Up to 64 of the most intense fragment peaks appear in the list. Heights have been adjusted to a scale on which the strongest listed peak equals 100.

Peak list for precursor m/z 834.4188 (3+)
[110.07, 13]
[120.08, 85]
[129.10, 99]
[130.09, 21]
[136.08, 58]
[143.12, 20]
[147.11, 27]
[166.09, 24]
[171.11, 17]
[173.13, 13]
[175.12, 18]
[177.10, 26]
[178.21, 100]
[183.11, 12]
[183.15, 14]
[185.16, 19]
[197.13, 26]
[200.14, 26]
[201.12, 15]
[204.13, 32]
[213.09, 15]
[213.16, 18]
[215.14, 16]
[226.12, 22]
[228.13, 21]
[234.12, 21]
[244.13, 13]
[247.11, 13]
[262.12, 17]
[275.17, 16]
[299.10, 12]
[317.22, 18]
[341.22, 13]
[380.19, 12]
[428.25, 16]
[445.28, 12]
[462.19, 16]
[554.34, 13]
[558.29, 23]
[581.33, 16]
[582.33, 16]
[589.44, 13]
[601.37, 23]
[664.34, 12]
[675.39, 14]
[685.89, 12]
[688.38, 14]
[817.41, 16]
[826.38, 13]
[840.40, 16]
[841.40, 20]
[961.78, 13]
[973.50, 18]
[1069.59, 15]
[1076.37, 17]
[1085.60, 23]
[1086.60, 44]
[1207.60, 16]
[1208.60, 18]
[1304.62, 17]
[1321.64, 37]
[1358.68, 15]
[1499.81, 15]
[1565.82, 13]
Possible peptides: none found
Precursor neutral mass: 2500.235 Da

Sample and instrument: Organism(s): Borreliella burgdorferi. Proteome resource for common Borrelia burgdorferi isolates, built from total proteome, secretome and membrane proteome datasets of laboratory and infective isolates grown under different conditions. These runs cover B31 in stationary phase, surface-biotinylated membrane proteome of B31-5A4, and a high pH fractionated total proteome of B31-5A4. Sample details: run type: fraction series; strain: B31-5A4; extract: total proteome, high pH reversed-phase fractionation; fraction: fraction 9.